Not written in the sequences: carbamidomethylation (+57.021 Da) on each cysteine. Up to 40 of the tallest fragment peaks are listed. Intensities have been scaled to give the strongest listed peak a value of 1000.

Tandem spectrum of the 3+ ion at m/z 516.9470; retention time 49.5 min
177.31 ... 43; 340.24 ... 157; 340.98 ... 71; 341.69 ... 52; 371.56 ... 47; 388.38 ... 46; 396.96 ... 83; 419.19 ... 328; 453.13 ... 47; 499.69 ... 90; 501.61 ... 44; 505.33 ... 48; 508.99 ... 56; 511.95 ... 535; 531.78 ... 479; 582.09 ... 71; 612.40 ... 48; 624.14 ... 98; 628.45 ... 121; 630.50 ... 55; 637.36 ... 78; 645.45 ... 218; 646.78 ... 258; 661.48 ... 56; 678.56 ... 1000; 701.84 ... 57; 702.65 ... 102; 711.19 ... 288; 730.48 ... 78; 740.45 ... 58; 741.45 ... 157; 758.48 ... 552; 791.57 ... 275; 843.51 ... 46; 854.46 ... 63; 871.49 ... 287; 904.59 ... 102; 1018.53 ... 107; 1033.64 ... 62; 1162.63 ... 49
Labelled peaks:
y(4) 531.78
y(5) 678.56
y(6) 791.57
y(7) 904.59
y(8) 1033.64
y(9) 1162.63
y(9)^2+ 582.09
y(10)^2+ 646.78
y(11)^2+ 711.19
b(5) 645.45
b(6) 758.48
b(7) 871.49
b(8) 1018.53
b(10)^2+ 630.50
y(5)-NH3 661.48
y(10)-H2O^2+ 637.36
b(5)-NH3 628.45
b(6)-H2O 740.45
b(6)-NH3 741.45
b(7)-NH3 854.46
Peptide: KEEEELIFLKDR, almost certain
Mods: none | Chemical formula: C69H113N17O23 | Calculated monoisotopic mass: 1547.8195 Da | Precursor mass error: -0.2 ppm | Explained intensity: 68% | Protein match: Troponin T, cardiac muscle isoform X2 (TNNT2, A0ABM5G6F5) | Location: 142-153 | Order not fixed by the main ion series: L9-K10, D11-R12

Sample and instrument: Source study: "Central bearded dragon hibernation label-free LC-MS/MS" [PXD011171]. The sample under study is from Pogona vitticeps. Proteolytic enzyme: trypsin. Acquisition was done on Orbitrap Fusion Lumos. The fragment scans are low resolution (about ±0.5 m/z).